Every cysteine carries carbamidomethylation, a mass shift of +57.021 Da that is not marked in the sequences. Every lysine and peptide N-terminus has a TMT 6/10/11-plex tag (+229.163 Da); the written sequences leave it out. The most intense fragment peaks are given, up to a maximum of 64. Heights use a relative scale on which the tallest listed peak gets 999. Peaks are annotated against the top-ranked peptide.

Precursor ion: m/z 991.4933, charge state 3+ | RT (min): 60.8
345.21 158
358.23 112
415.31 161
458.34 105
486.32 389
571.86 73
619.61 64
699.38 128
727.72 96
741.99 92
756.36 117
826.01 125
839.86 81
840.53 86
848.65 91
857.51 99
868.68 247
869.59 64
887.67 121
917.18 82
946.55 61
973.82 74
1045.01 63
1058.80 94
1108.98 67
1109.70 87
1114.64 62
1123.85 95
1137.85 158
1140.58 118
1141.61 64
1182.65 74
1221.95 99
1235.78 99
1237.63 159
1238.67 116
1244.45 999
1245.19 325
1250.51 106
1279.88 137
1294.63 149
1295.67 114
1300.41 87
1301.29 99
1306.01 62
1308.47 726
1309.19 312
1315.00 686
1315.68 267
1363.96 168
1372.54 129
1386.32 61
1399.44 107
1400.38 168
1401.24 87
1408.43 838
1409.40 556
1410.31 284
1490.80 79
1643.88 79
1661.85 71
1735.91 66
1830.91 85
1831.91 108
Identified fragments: 345.21 = y3, 699.38 = y7, 756.36 = y8, 857.51 = y9, 1140.58 = y12, 1237.63 = y13, 619.61 = y13++, 1294.63 = y14, 1490.80 = y16, 887.67 = y19++, 1830.91 = y20, 1123.85 = y24++, 1244.45 = y27++, 1279.88 = y28++, 1308.47 = y29++, 358.23 = b1, 415.31 = b2, 486.32 = b3, 571.86 = b10++, 741.99 = b14++, 839.86 = b16++, 1735.91 = b17, 868.68 = b17++, 917.18 = b18++, 973.82 = b19++, 1058.80 = b21++, 1108.98 = b22++, 1137.85 = b23++, 1221.95 = b25++, 1250.51 = b26++, 1315.00 = b27++, 1643.88 = y18-NH3, 1182.65 = b11-NH3, 1661.85 = b16-NH3, 458.34 = a3, 1141.61 = y12 iso1, 1238.67 = y13 iso1, 1831.91 = y20 iso1
Ranking:
1. QGAP(+15.99)GASGDRGP(+15.99)P(+15.99)GPVGPP(+15.99)GLTGPAGEP(+15.99)GR - 0.65
Measured neutral mass: 2971.458 Da

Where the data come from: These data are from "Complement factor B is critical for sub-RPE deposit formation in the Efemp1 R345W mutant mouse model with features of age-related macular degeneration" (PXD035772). Organism(s): Mus musculus. Whole eyes minus lens; reduction, alkylation, ethanol-chloroform precipitation, trypsin digestion, TMT11 labelling, pooled, high-pH reversed-phase fractionation into 12 fractions, SPS-MS3 on Orbitrap Fusion Lumos. Digestion was done with trypsin. The mass spectrometer used was Orbitrap Fusion Lumos, with CID as the fragmentation method. Fragment m/z values are accurate only to about 0.5.